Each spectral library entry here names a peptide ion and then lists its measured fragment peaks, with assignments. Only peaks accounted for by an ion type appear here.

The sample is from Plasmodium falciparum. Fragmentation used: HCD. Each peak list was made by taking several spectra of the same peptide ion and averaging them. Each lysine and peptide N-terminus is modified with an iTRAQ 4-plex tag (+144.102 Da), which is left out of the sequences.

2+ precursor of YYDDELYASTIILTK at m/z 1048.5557
m/z 136.08 (I=450) = immonium Y
m/z 145.11 (I=518) = whole tag
m/z 280.18 (I=118) = a1
m/z 284.16 (I=65) = int(STI-18)
m/z 291.21 (I=999) = y1
m/z 302.17 (I=38) = int(STI)
m/z 308.17 (I=225) = b1
m/z 392.26 (I=466) = y2
m/z 471.24 (I=46) = b2
m/z 505.35 (I=299) = y3
m/z 586.26 (I=264) = b3
m/z 618.43 (I=154) = y4
m/z 701.29 (I=402) = b4
m/z 731.51 (I=41) = y5
m/z 802.34 (I=58) = a5
m/z 830.33 (I=359) = b5
m/z 919.59 (I=44) = y7
m/z 943.42 (I=236) = b6
m/z 990.63 (I=41) = y8
m/z 1106.48 (I=66) = b7
m/z 1177.52 (I=42) = b8
Confidence in the match: very strong, 99%

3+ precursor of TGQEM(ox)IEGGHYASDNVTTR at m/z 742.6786
m/z 110.07 (I=648) = immonium H
m/z 136.08 (I=153) = immonium Y
m/z 145.11 (I=95) = whole tag
m/z 158.09 (I=54) = y1-17
m/z 175.12 (I=198) = y1
m/z 218.16 (I=122) = a1
m/z 246.16 (I=95) = b1
m/z 252.11 (I=133) = int(GGH)
m/z 276.17 (I=62) = y2
m/z 377.21 (I=120) = y3
m/z 403.24 (I=93) = a3
m/z 431.24 (I=205) = b3
m/z 560.28 (I=381) = b4
m/z 582.28 (I=209) = y10^2
m/z 590.32 (I=598) = y5
m/z 600.77 (I=316) = b10^2
m/z 639.29 (I=143) = y12^2
m/z 643.32 (I=300) = b5-64
m/z 682.31 (I=102) = b11^2
m/z 703.82 (I=57) = y13^2
m/z 705.35 (I=157) = y6
m/z 707.31 (I=270) = b5
m/z 721.34 (I=682) = precursor-64^3
m/z 736.67 (I=121) = precursor-18^3
m/z 756.40 (I=147) = b6-64
m/z 792.38 (I=531) = y7
m/z 802.38 (I=45) = b6-18
m/z 820.40 (I=132) = b6
m/z 863.42 (I=999) = y8
m/z 885.44 (I=142) = b7-64
m/z 942.47 (I=111) = b8-64
m/z 949.44 (I=134) = b7
m/z 999.48 (I=247) = b9-64
m/z 1006.46 (I=84) = b8
m/z 1009.46 (I=114) = y9-17
m/z 1026.48 (I=725) = y9
m/z 1063.48 (I=197) = b9
m/z 1277.58 (I=138) = y12
Confidence in the match: very strong, 99%